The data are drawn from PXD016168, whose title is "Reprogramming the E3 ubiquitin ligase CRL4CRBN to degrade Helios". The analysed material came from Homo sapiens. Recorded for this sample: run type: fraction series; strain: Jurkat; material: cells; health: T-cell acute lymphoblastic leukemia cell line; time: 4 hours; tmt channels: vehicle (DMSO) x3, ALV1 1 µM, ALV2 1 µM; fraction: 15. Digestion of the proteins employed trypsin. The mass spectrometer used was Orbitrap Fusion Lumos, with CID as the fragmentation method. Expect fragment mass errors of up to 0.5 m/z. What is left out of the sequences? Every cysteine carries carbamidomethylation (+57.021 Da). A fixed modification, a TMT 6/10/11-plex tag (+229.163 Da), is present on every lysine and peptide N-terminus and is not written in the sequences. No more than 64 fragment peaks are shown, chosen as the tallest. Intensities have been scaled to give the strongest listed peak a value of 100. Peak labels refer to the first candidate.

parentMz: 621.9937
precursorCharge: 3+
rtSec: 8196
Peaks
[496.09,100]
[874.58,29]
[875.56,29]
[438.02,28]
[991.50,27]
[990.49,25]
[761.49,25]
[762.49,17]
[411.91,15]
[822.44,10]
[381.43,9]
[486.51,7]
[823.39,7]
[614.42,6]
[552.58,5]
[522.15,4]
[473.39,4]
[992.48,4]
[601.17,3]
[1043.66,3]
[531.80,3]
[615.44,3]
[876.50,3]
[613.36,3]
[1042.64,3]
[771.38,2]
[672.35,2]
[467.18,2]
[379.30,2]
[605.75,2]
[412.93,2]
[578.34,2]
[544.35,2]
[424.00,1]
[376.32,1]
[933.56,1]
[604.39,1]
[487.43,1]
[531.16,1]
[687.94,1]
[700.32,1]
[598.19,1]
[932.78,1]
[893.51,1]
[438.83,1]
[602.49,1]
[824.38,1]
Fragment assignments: 822.44 [y7], 411.91 [y7^2], 990.49 [y9 +PA], 496.09 [y9^2], 552.58 [y10^2 +I], 614.42 [b4], 761.49 [b5 +F], 381.43 [b5^2], 874.58 [b6 +I], 438.02 [b6^2], 486.51 [b7^2 +P], 1042.64 [b8 +A], 522.15 [b8^2], 615.44 [b4 M+1]
Assignment: DLGVFIPAPM(+15.99)AQGM(+15.99)R (very high)
PTMs: oxidation on M10 and oxidation on M14
Theoretical neutral mass: 1862.9586 Da
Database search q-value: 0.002
Protein match: Eukaryotic translation initiation factor 4 gamma 2 (EIF4G2, P78344)
Residues: 333-347
Order not fixed by the main ion series: D1-V4, P9-R15